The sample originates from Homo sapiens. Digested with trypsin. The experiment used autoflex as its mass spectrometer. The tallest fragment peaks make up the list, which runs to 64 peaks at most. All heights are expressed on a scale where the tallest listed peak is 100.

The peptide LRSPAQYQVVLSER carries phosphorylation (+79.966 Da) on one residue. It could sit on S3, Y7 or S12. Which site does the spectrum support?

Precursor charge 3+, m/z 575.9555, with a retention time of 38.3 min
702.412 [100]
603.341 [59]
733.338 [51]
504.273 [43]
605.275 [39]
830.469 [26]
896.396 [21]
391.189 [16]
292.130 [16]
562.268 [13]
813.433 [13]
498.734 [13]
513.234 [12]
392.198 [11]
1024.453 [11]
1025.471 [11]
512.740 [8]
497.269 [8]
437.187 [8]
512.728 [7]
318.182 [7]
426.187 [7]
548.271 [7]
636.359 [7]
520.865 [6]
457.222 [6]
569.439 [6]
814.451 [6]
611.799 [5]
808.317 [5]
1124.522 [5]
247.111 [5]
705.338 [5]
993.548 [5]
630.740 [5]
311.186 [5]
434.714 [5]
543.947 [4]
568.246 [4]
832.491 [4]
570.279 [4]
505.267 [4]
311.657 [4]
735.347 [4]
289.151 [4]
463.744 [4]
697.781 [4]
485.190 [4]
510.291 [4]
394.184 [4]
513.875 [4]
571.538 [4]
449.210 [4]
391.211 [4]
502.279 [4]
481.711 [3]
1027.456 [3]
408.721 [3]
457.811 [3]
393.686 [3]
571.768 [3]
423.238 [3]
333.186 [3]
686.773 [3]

The observation of y8++ at 497.269, b5 at 605.275 and b6 at 733.338 is consistent with S3 and inconsistent with Y7. Checked against y5 at 603.341, y6 at 702.412 and b6 at 733.338: S3 fits, no fit for S12. The site of modification is S3; the peptide is LRS[Phospho]PAQYQVVLSER.

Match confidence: very high
What each peak is: 702.412 = y6 | 603.341 = y5 | 733.338 = b6 | 504.273 = y4 | 605.275 = b5 | 830.469 = y7 | 896.396 = b7 | 391.189 = y3 | 562.268 = b9++ | 813.433 = y7-NH3 | 1024.453 = b8 | 512.740 = b8++ | 497.269 = y8++ | 437.187 = b3 | 318.182 = b6-H3PO4++ | 611.799 = b10++ | 705.338 = a6 | 993.548 = y8 | 570.279 = prec-NH3+++ | 463.744 = b8-H3PO4++